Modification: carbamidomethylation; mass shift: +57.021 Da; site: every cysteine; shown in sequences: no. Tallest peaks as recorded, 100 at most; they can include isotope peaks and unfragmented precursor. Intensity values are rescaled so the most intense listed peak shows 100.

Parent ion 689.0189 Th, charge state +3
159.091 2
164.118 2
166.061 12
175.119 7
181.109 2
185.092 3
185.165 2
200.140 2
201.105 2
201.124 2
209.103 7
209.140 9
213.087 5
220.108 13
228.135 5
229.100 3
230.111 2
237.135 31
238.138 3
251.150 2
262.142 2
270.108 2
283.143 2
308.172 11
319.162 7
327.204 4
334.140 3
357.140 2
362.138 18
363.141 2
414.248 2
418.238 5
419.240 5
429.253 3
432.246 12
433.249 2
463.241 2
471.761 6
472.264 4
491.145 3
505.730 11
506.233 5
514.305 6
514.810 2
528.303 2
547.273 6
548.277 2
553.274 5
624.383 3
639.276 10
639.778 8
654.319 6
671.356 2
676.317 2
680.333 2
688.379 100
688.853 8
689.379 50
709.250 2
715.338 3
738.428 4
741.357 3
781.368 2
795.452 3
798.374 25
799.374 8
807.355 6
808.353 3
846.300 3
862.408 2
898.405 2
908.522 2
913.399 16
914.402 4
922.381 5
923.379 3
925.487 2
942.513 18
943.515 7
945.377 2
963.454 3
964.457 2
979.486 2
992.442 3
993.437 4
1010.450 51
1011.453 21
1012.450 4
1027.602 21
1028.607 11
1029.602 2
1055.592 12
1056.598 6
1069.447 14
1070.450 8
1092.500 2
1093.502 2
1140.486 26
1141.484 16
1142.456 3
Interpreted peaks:
y1 +R 175.119
y5 553.274
y6 +T 654.319
y7 +S 741.357
y8 +G 798.374
y9 +D 913.399
y10 +P 1010.450
y10(2+) 505.730
b3 +KRE 414.248
b5 +PL 624.383
b6 +N 738.428
b8 +FG 942.513
b8(2+) 471.761
b9 +I 1055.592
b9(2+) 528.303
y10-H2O 992.442
y10-NH3 993.437
b8-NH3 925.487
b8-NH3(2+) 463.241
a9 1027.602
internal PDG 270.108
internal PDGS 357.140
b8(2+) isotope 472.264
y10(2+) isotope 506.233
y8 isotope 799.374
y9 isotope 914.402
b8 isotope 943.515
y10 isotope 1011.453
y10 2nd isotope 1012.450
a9 isotope 1028.607
a9 2nd isotope 1029.602
b9 isotope 1056.598
Call: KREPLNFGIPDGSTGFSSR [confident]
Mods: none; Molecular formula: C90H141N27O29; Calculated mass: 2064.0389 Da; Matched intensity: 36%; Species: Homo sapiens
Probable co-eluting peptide: VGQETFYDVYR [z=2] - y5 715.338, y6 862.408, y7 963.454, y8 1092.500

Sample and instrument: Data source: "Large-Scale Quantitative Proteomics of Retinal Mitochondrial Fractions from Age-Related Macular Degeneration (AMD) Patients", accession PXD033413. The biological material was derived from Homo sapiens. Experimental condition: material: retinal pigment epithelium, organelle-enriched fraction; clinical group: early AMD (Minnesota Grading System stage 2). The peptides result from digestion with trypsin. The mass spectrometer used for acquisition was Orbitrap Fusion Lumos.